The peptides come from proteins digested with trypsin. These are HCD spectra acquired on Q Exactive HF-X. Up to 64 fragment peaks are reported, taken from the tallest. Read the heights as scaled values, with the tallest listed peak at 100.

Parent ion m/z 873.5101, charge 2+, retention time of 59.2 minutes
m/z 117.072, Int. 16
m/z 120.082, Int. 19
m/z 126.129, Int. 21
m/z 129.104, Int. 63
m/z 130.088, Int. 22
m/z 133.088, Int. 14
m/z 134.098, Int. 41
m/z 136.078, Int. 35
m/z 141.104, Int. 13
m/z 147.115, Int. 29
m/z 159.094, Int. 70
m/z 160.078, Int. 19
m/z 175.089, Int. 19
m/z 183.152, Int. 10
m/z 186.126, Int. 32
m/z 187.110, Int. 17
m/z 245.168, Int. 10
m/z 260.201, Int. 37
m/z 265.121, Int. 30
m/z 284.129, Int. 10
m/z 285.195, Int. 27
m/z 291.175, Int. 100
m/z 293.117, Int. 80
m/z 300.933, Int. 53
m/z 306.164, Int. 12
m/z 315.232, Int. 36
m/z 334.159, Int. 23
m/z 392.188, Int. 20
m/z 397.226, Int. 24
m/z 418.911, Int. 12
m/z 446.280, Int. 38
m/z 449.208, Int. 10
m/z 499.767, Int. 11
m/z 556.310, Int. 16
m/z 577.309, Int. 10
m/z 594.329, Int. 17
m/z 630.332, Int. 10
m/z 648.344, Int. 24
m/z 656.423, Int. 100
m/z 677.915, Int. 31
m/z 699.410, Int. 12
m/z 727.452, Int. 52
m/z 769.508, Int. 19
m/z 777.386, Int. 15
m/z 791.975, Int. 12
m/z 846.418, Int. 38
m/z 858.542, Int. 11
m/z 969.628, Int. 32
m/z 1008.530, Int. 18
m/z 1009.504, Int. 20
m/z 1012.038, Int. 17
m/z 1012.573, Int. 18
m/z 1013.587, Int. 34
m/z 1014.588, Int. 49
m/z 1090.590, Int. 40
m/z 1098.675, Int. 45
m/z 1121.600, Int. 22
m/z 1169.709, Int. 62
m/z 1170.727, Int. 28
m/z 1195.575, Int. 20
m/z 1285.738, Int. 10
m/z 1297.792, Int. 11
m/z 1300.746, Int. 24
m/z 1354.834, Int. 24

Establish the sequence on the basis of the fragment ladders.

The precursor m/z of 873.5101 at charge 2+ translates to a neutral mass of 1745.006 Da.

The y series goes from the C-terminus, and its starting value is water plus a proton (19.018):
y1 147.115: +128.097 = K
y2 260.201: +113.086 = L/I
y3 446.280: +186.079 = W
y5 656.423: +210.143 = perhaps L/I + P (order unknown)
y6 769.508: +113.085 = L/I
y8 969.628: +200.120 = perhaps L/I + S, or T + V (order unknown)
y9 1098.675: +129.047 = E
y10 1169.709: +71.034 = A
y11 1297.792: +128.083 = K
Subtract the last y ion from the whole peptide (MH+): 448.22 = a stretch of undetermined residues

Reading from the N-terminal end, the b series starts at a proton (1.007):
b2 293.117: +292.110 = perhaps E + Y (order unknown)
b3 392.188: +99.071 = V
b4 449.208: +57.020 = G
b5 577.309: +128.101 = K
b6 648.344: +71.035 = A
b7 777.386: +129.042 = E
b 1090.590: +313.204 = a stretch of undetermined residues
b 1300.746: +210.156 = perhaps L/I + P (order unknown)
From: last b ion; to: whole peptide (MH+ - H2O); difference: 427.26 = a stretch of undetermined residues

So far the sequence reads (292.110 Da)VGKAE(200.120 Da)L(210.156 Da)WLK, with masses in place of the unread parts. Each L may be isoleucine.

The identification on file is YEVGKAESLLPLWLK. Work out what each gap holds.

292.110 = YE (calculated 292.106)
200.120 = SL (calculated 200.116)
210.156 = PL (calculated 210.137)
Total: 1744.976 Da calculated, 1745.006 Da from the precursor.

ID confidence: confident, 99%
Peak identities:
  129.104 y(1)-H2O
  130.088 y(1)-NH3
  136.078 immonium Y
  147.115 y(1)
  159.094 immonium W
  186.126 int GK
  260.201 y(2)
  265.121 a(2)
  285.195 int VGK
  293.117 b(2)
  392.188 b(3)
  397.226 int PLW
  446.280 y(3)
  449.208 b(4)
  577.309 b(5)
  594.329 b(11)++
  630.332 b(6)-H2O
  648.344 b(6)
  656.423 y(5)
  677.915 y(12)++
  727.452 y(13)++
  769.508 y(6)
  777.386 b(7)
  791.975 y(14)++
  846.418 b(8)-H2O
  969.628 y(8)
  1090.590 b(10)
  1098.675 y(9)
  1169.709 y(10)
  1297.792 y(11)
  1300.746 b(12)
  1354.834 y(12)